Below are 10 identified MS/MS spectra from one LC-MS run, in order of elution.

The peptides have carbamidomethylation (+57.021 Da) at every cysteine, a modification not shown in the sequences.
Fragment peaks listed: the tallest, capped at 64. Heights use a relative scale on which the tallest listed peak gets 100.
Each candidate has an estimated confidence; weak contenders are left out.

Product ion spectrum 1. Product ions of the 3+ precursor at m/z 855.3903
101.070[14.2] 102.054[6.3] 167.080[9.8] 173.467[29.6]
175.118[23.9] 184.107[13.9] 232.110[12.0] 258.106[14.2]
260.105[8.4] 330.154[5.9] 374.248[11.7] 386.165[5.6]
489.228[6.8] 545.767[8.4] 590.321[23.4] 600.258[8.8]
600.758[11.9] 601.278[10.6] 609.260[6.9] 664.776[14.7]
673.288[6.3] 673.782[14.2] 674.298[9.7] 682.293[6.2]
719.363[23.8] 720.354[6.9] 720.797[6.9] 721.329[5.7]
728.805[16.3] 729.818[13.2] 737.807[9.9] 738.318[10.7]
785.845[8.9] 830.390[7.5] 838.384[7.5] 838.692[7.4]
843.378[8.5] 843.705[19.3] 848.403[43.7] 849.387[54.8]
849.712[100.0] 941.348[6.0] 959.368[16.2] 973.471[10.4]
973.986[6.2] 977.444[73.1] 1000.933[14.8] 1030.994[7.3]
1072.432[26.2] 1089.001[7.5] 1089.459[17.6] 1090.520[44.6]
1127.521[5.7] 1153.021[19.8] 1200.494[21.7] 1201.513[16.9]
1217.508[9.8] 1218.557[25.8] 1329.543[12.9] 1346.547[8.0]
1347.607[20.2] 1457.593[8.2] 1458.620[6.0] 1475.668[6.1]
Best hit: QMEDDRNSLQEQLEEESEAKR
P(correct): 99%
Assignments: 849.71: prec-NH3+++ | 977.44: y8 | 849.39: prec-H2O+++ | 1090.52: y9 | 848.40: y7 | 1072.43: b9-NH3 | 1218.56: y20++ | 175.12: y1 | 719.36: y6 | 590.32: y5 | 1200.49: b10-NH3 | 1347.61: y11 | 1153.02: y19++ | 1089.46: b9 | 728.81: b12-H2O++ | 664.78: b11-H2O++ | 258.11: int. QE | 101.07: a1 | 673.78: b11++ | 1329.54: b11-NH3 | 232.11: a2 | 600.76: b10-H2O++ M+1 | 374.25: y3 | 601.28: y10-NH3++ | 973.47: y16++ | 737.81: b12++ | 1217.51: b10 | 785.85: b13-NH3++ | 600.26: b10-H2O++ | 545.77: y9++ | 260.11: b2 | 1457.59: b12-NH3 | 1346.55: b11 | 830.39: y7-H2O | 1030.99: y17++ | 609.26: b10++ | 489.23: y8++ | 102.05: immonium E | 1475.67: y12 | 386.17: int. QEQ

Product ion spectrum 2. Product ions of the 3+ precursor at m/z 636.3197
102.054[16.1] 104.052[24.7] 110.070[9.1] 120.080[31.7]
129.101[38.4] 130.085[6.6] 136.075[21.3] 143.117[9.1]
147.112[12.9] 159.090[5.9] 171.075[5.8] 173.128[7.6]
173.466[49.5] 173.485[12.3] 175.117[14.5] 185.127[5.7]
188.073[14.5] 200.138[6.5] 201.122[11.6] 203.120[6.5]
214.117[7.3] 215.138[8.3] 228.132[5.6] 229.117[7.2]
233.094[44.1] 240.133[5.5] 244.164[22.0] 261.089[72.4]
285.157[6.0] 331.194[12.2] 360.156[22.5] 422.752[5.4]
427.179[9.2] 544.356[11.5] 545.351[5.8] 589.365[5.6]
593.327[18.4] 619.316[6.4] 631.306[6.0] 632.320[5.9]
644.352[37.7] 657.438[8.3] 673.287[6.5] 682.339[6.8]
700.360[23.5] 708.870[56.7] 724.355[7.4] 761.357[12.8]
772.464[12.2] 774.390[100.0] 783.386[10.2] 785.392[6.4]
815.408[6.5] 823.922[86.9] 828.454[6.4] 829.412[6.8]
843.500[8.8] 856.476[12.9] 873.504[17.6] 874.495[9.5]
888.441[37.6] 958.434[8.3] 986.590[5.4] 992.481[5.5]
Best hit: MEVMETSSRPDLTAALR
P(correct): 90%
Assignments: 774.39: y14++ | 823.92: y15++ | 261.09: b2 | 708.87: y13++ | 233.09: a2 | 644.35: y12++ | 888.44: y16++ | 104.05: immonium M | 700.36: y13-NH3++ | 360.16: b3 | 102.05: immonium E | 175.12: y1 | 856.48: y8 | 201.12: int. EV-CO | 215.14: int. LT | 229.12: int. EV | 815.41: y15-NH3++ | 185.13: int. AL

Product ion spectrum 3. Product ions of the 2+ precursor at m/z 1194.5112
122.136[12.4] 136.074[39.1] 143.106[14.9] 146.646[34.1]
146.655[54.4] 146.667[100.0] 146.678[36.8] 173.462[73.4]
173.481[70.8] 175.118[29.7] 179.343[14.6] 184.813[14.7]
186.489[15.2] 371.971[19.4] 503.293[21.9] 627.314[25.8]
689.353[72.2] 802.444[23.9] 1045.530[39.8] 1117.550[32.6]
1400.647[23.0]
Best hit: AAYEDGFDQCDAGWIADQTVR
P(correct): 90%
Assignments: 689.35: y6 | 1045.53: y9 | 136.07: immonium Y | 175.12: y1 | 802.44: y7 | 503.29: y4

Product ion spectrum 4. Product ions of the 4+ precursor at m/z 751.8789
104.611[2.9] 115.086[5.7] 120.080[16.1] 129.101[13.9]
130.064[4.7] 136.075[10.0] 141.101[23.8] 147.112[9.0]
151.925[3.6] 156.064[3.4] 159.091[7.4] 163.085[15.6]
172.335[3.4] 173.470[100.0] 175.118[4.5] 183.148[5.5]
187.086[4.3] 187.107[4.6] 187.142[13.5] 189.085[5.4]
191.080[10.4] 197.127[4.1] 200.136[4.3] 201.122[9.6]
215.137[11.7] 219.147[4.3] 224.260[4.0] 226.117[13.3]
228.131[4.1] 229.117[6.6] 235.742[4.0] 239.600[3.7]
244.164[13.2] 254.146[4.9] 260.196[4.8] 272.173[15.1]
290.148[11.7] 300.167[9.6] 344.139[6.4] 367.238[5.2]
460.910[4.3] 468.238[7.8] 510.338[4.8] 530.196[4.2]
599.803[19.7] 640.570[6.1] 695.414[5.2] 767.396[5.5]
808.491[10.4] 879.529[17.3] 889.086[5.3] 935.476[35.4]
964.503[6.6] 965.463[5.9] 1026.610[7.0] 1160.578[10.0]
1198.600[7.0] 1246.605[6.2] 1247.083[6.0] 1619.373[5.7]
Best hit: IWTLADVDKDGYLDDEEFALANHLIK
P(correct): 90%
Assignments: 879.53: y8 | 120.08: immonium F | 272.17: a2 | 129.10: y1-H2O | 187.14: y3++ | 808.49: y7 | 136.08: immonium Y | 300.17: b2 | 147.11: y1 | 159.09: immonium W | 1026.61: y9 | 695.41: y6 | 260.20: y2 | 510.34: y4

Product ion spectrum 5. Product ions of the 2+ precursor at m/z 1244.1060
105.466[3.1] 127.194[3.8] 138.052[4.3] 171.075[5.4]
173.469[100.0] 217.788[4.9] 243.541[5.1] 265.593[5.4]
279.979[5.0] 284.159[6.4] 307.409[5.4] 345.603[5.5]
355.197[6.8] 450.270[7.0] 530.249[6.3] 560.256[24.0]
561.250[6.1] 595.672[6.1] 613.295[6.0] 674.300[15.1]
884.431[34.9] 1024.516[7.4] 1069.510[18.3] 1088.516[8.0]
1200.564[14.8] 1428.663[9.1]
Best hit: GPTVLAEDYLDIMGQPINPQCR
P(correct): 90%
Assignments: 884.43: y7 | 560.26: y4 | 1069.51: y9 | 674.30: y5 | 1200.56: y10 | 1428.66: y12 | 450.27: b5-H2O | 355.20: b4

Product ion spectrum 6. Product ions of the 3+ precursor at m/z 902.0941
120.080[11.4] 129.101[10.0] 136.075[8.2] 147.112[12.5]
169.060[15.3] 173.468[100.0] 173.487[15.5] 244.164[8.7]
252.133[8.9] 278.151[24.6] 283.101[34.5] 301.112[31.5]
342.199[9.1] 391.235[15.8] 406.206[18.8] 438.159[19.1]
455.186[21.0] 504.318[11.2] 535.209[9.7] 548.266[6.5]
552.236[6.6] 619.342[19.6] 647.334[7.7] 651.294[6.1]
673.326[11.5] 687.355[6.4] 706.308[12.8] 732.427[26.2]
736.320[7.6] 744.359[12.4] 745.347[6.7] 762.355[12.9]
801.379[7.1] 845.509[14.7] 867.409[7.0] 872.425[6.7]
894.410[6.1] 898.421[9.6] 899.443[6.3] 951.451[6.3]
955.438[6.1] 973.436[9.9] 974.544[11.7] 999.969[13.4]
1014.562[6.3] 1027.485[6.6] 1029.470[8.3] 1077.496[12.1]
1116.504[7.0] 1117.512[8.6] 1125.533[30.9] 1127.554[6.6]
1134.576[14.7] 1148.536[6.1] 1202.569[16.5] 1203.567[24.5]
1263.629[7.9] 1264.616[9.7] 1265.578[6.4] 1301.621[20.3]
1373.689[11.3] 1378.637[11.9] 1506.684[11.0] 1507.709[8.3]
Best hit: EGNPGPPGPP[Oxidation]GPQGADECEILDIIMK
P(correct): 90%
Assignments: 283.10: b3-H2O | 301.11: b3 | 1125.53: y21++ | 732.43: y6 | 278.15: y2 | 455.19: b5 | 619.34: y5 | 438.16: b5-NH3 | 406.21: int. PGPPG | 1202.57: y23++ | 391.24: y3 | 169.06: b2-H2O | 845.51: y7 | 1134.58: y9 | 999.97: y18++ | 706.31: b8 | 147.11: y1 | 1378.64: y11 | 974.54: y8 | 504.32: y4 | 129.10: y1-H2O | 973.44: b11 | 535.21: b6-NH3 | 342.20: int. ILD | 252.13: int. PGP | 1263.63: y10 | 745.35: y13-NH3++ | 552.24: b6 | 951.45: y17++

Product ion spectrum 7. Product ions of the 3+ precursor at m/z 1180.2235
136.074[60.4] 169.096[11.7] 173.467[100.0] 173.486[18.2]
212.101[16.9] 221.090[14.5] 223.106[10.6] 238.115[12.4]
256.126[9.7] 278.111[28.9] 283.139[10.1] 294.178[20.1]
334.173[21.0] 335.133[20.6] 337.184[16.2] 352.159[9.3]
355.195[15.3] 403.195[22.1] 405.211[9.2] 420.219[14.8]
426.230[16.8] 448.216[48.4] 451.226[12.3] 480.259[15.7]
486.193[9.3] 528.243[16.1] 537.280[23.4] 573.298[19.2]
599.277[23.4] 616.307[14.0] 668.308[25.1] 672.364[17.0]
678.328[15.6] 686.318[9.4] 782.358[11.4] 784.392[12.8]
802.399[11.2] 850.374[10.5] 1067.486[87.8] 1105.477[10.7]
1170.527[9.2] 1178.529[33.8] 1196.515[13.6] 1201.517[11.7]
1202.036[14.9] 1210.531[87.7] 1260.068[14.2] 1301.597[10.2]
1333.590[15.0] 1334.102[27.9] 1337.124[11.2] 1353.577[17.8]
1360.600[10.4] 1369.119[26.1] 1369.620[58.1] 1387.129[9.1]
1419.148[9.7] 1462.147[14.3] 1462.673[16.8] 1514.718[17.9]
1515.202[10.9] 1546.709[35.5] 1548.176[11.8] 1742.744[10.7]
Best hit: IGYNPASVAFVPISGWHGDNM[Oxidation]LEPSTNMGWFK
P(correct): 90%
Assignments: 1067.49: y9 | 1210.53: y21++ | 136.07: immonium Y | 1369.62: y24++ M+1 | 448.22: b4 | 1178.53: y10-H2O | 278.11: int. YN | 1334.10: y23++ M+1 | 1369.12: y24++ | 668.31: y5 | 537.28: y4 | 599.28: b6-NH3 | 334.17: b3 | 335.13: int. GYN | 294.18: y2 | 573.30: int. PASVAF | 212.10: int. NP | 426.23: int. PASVA | 528.24: b5-NH3 | 480.26: y3 | 678.33: int. PISGWH | 355.20: int. PASV | 1333.59: y23++ | 1202.04: y21-NH3++ | 420.22: a4 | 221.09: int. GY | 1462.15: y26++ | 1260.07: y22++ | 616.31: b6 | 1196.52: y10 | 784.39: b8-H2O | 238.12: int. PAS-H2O | 1201.52: y21-H2O++ | 169.10: int. PA | 782.36: y6 | 802.40: b8 | 1337.12: y24-CH4SO++ | 1105.48: y19++ | 1742.74: y15 | 1360.60: y24-NH3++ | 1301.60: y23-CH4SO++ | 283.14: int. NPA | 256.13: int. PAS | 686.32: b7-NH3 | 405.21: int. SVAF

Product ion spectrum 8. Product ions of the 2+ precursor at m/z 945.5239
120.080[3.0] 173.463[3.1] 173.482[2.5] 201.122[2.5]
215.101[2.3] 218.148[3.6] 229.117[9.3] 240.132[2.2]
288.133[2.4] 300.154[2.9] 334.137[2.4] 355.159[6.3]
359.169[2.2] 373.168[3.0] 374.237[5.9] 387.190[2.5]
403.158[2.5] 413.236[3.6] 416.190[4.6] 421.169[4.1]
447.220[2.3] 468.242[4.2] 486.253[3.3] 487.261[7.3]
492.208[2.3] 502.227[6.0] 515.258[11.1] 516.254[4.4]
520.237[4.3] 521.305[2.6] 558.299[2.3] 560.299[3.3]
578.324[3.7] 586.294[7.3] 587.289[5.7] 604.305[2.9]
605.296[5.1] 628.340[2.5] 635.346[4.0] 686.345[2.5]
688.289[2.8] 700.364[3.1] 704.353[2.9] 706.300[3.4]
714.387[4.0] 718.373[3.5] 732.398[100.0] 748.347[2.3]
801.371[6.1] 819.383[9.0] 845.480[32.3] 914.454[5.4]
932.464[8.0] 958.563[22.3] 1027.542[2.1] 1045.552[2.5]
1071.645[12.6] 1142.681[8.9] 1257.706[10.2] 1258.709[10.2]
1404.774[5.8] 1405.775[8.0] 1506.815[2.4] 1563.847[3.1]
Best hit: IDVGTFDALIIPGGFGVAK
P(correct): 99%
Assignments: 732.40: y8 | 845.48: y9 | 958.56: y10 | 1071.65: y11 | 515.26: int. PGGFGV | 1258.71: y13 M+1 | 1257.71: y13 | 229.12: b2 | 819.38: b8 | 1142.68: y12 | 932.46: b9 | 1405.78: y14 M+1 | 801.37: b8-H2O | 374.24: y4 | 1404.77: y14 | 914.45: b9-H2O | 416.19: int. PGGFG | 468.24: b5-H2O | 421.17: int. GTFD | 635.35: y7 | 578.32: y6 | 218.15: y2 | 413.24: int. DALI | 486.25: b5 | 373.17: int. DVGT | 120.08: immonium F | 300.15: int. DAL | 521.31: y5 | 1045.55: b10 | 201.12: a2 | 334.14: int. FDA | 447.22: int. FDAL | 748.35: b7 | 215.10: int. DV | 359.17: int. PGGF | 1027.54: b10-H2O

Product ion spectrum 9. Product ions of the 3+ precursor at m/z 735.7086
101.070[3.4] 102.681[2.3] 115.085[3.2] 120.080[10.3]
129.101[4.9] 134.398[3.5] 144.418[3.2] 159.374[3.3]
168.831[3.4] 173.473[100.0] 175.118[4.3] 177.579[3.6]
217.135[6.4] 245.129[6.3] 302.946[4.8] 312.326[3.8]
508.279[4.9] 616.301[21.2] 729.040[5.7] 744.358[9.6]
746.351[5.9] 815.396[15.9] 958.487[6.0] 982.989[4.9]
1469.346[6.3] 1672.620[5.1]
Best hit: MLVGMVDVIFADVAQPDQTR
P(correct): 90%
Assignments: 616.30: y5 | 815.40: y7 | 120.08: immonium F | 744.36: y6 | 217.14: a2 | 245.13: b2 | 746.35: b7 | 175.12: y1 | 101.07: immonium Q

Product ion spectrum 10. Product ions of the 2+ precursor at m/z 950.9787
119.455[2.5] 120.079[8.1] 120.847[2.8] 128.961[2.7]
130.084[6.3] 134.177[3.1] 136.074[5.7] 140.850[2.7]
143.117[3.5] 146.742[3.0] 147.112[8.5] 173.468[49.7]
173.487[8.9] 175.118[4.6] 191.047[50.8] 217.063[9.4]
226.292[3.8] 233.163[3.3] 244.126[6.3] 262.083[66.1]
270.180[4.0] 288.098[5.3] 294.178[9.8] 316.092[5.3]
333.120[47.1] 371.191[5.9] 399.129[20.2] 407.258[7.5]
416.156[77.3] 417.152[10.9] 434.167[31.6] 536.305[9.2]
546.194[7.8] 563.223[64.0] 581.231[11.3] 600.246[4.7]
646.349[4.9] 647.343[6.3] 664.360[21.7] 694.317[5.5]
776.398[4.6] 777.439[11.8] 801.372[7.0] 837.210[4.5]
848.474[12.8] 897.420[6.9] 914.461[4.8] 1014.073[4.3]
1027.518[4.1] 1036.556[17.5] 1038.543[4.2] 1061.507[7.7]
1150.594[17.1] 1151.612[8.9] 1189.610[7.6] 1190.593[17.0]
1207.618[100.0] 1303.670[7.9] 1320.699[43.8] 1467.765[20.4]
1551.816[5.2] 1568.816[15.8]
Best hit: M[Oxidation]ASTFIGNNTAIQEIFK
P(correct): 90%
Assignments: 664.36: y5 | 848.47: y7 | 777.44: y6 | 294.18: y2 | 536.31: y4 | 147.11: y1 | 120.08: immonium F | 407.26: y3 | 647.34: y5-NH3 | 130.08: y1-NH3 | 288.10: b3-H2O | 646.35: y5-H2O

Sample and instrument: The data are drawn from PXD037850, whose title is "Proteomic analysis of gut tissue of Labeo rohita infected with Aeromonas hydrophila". The sample was prepared from Labeo rohita. SDS lysis, FASP trypsin digestion, C18 tip cleanup; 1 ug peptides on Easy-nLC 1200 with Orbitrap Fusion, 120 min gradient, DDA, label-free quantification. Experimental condition: material: intestine tissue; treatment: vehicle (PBS injection); time: 48 hours post infection. The peptides come from proteins digested with trypsin. Mass spectrometer: Orbitrap Fusion. Fragmentation method: HCD.